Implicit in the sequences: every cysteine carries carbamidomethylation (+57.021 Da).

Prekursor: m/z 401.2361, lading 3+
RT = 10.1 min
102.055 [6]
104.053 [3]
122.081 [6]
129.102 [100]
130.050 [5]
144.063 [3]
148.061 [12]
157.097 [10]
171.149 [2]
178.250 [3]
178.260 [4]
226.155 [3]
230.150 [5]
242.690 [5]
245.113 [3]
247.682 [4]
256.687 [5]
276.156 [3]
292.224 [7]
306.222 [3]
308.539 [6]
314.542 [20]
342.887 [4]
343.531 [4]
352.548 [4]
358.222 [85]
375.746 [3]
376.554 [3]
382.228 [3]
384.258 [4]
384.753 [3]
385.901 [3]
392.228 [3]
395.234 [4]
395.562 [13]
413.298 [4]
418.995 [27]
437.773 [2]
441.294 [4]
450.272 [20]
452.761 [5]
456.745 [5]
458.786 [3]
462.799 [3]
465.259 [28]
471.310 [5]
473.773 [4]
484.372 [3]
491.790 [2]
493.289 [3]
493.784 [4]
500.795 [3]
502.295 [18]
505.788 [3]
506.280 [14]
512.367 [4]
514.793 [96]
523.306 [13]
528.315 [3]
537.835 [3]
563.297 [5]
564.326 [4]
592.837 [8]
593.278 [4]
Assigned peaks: 129.102 a2 | 514.793 y8-NH3++ | 465.259 y7-NH3++ | 395.562 precursor-NH3+++ | 523.306 y8++ | 148.061 y1 | 157.097 b2 | 102.055 Imm-E | 130.050 y1-H2O | 563.297 y4 | 473.773 y7++ | 564.326 y9-NH3++ | 395.234 precursor-H2O+++ | 384.258 b7++ | 104.053 Imm-M | 382.228 y9+++
Candidate sequences:
1) GVVARRKRME [very strong]
Modifications: none | Elemental formula: C49H92N20O13S | Monoisotopic mass: 1200.6873 Da | Precursor error: -0.7 ppm | Share of listed intensity explained: 47% | Backbone bonds with an ion: 6 of 9 | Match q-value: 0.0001 | Organism: Homo sapiens | Observed mass: 1200.686 Da | Stretches of unproven order: A4-R6, R8-M9

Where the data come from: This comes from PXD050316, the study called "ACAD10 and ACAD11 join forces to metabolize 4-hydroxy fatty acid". Material from Homo sapiens was analysed. Sample conditions: material: cell lysate affinity pull-down; extract: anti-HA pull-down. enzyme=Glu-C. Recorded with HCD fragmentation (instrument: Orbitrap Fusion Lumos).